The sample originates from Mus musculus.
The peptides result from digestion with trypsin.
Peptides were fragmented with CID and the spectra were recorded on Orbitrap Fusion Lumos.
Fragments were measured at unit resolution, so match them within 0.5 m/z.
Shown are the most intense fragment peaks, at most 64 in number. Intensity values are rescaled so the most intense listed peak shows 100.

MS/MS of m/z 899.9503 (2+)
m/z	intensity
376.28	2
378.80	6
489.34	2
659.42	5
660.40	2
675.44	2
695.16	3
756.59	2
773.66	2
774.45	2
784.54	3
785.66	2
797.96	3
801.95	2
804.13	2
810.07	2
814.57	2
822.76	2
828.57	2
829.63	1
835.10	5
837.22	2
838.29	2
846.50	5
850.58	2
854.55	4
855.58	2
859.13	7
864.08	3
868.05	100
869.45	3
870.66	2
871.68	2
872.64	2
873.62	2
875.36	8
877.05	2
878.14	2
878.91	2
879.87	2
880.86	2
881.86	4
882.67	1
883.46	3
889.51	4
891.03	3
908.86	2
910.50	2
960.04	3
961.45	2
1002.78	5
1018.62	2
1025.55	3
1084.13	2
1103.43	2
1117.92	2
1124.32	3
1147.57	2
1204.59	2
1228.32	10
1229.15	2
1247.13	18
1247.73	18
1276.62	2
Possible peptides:
* [+229.1629]-ATC[+57.0215]LVDEEEM[+15.9949]K[+229.1629], probable, 90%
Molecular formula: C69[13C]8H129N15[15N]2O27S2
Precursor error: -1.9 ppm
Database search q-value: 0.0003
Protein: Inter-alpha-trypsin inhibitor heavy chain H1 (Itih1, Q61702)
Residues: 535-545
Taxon: Mus musculus
Labelled peaks: 1025.55 = y6 | 774.45 = b5 | 889.51 = b6 | 1018.62 = b7 | 1276.62 = b9 | 891.03 = p-H2O^2